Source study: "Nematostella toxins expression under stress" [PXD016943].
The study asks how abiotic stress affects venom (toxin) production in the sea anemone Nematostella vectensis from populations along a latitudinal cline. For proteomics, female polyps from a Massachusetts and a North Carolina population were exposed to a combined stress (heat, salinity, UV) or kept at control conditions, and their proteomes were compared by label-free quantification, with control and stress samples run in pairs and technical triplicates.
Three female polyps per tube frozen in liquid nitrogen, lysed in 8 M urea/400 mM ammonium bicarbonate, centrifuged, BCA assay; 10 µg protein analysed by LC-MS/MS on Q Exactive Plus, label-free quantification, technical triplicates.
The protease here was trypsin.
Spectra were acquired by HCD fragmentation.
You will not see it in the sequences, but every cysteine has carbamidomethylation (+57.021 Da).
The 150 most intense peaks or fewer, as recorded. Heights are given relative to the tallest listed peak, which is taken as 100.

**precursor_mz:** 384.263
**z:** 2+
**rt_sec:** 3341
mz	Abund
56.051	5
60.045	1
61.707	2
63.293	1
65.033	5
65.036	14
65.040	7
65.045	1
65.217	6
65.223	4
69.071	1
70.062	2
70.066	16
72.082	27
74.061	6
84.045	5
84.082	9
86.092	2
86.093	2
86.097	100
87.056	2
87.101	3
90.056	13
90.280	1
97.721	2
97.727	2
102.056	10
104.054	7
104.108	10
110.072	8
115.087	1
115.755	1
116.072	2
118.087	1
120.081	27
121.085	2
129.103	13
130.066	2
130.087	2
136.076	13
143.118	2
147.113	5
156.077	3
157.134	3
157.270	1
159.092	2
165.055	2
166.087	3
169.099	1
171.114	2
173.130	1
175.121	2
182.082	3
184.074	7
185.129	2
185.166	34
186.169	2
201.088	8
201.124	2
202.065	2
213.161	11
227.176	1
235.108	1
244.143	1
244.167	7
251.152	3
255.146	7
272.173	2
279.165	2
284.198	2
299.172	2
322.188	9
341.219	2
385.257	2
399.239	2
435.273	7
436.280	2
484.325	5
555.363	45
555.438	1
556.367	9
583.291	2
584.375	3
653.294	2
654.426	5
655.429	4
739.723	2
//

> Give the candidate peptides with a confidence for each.
IVAVLPR, 90%

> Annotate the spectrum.
86.097 → imm. L/I
555.363 → y5
185.166 → a2
72.082 → imm. V
70.066 → imm. P
213.161 → b2
556.367 → y5 13C
255.146 → y2-NH3
654.426 → y6
484.325 → y4
655.429 → y6 13C
87.101 → imm. L/I 13C
143.118 → internal VA-CO
272.173 → y2
186.169 → a2 13C
284.198 → b3
175.121 → y1
171.114 → internal VA

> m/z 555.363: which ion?
That peak, m/z 555.363, is y5: the last 5 residues (AVLPR), charge 1+.

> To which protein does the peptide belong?
Coiled-coil domain-containing protein 93 (NEMVEDRAFT_v1g90329, A7RQW5), residues 76 to 82.

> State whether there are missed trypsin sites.
No.

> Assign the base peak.
That's imm. L/I at m/z 86.097, in other words the immonium ion of leucine or isoleucine.